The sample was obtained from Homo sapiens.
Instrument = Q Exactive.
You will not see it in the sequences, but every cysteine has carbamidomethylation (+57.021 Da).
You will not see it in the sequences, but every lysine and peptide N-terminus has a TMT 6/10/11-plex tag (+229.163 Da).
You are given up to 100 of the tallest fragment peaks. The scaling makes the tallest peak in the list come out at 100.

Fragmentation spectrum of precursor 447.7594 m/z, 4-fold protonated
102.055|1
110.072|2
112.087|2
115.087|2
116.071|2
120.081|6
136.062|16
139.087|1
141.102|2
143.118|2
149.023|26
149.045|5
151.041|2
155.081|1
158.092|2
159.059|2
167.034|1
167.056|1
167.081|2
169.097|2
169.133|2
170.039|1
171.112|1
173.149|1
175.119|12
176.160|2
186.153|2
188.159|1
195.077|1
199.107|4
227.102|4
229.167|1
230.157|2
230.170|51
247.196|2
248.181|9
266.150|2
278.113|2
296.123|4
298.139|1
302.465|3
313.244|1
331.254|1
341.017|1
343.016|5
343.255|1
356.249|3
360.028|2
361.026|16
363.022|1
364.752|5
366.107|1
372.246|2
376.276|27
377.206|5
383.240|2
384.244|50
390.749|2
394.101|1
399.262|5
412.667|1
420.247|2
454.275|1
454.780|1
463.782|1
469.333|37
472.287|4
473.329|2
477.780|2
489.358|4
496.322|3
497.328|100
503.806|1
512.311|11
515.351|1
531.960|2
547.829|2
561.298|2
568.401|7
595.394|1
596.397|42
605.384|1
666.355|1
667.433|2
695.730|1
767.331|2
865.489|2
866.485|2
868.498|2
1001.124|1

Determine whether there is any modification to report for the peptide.
Affirmative: phosphorylation on S8.

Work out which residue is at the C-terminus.
K (lysine).

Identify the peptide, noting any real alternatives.
PGLVAPES[+79.9663]PVRK (0.99)

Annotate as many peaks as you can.
mz,ion
497.328,b3
230.170,tag ion
384.244,b2
596.397,b4
469.333,a3
376.276,y1
512.311,y7-H3PO4 2+
568.401,a4
399.262,y5-H3PO4 2+
364.752,y4 2+
227.102,int PE
199.107,int PE-CO
356.249,a2
141.102,int AP-CO
547.829,y8-H3PO4 2+
561.298,y7 2+
667.433,b5
169.097,int AP
143.118,int GL-CO
112.087,immonium R-NH3
102.055,immonium E
463.782,y6-H3PO4 2+
394.101,int PES[+79.9663]
298.139,int APE
515.351,y2-NH3
171.112,int GL

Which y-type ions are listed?
y1, y4 and y7.

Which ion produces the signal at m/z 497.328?
The annotation at m/z 497.328 is b3, which stands for the first 3 residues (PGL), charge 1+.